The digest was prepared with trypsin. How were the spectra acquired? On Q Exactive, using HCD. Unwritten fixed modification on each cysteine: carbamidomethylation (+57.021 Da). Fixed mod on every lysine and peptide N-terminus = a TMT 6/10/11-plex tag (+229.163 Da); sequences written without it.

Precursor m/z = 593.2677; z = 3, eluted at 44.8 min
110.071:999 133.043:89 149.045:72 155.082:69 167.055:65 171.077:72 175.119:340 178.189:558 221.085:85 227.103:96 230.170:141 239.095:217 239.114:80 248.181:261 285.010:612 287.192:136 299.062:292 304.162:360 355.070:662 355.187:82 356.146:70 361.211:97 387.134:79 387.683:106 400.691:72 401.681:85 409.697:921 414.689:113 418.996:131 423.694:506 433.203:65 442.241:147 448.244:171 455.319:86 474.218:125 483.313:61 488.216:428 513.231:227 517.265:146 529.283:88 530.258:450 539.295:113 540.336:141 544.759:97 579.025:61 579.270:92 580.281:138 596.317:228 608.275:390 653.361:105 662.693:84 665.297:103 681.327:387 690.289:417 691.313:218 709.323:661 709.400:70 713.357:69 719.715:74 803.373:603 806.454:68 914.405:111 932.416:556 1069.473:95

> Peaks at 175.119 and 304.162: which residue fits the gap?
Difference 129.043, in line with glutamate (E) (residue mass 129.043).

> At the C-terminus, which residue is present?
Arginine [R].

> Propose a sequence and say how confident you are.
MSCTHELCPEER
Estimated confidence: 99%

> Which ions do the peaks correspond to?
{"y1": 175.119, "y2": 304.162, "y3": 433.203, "y4": 530.258, "y5": 690.289, "y6": 803.373, "y7": 932.416, "y8": 1069.473, "b1": 361.211, "b2": 448.244, "b3": 608.275, "b4": 709.323, "b5^2": 423.694, "b6^2": 488.216, "b7^2": 544.759, "y4-17": 513.231, "y7-18": 914.405, "b4-18": 691.313, "b5-18^2": 414.689, "a3": 580.281, "a4": 681.327, "PE internal": 227.103, "TH internal": 239.114, "PEE internal": 356.146, "CPE internal": 387.134, "immonium H": 110.071, "immonium C(cam)": 133.043, "tag ion": 230.170}

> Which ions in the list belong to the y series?
y1, y2, y3, y4, y5, y6, y7 and y8.

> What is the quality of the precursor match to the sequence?
The deviation from the calculated m/z of 593.2671 is +0.9 ppm.

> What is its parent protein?
Nck-associated protein 1 (NCKAP1, Q9Y2A7), residues 577 to 588.

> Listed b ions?
b1, b2, b3, b4, b5, b6 and b7.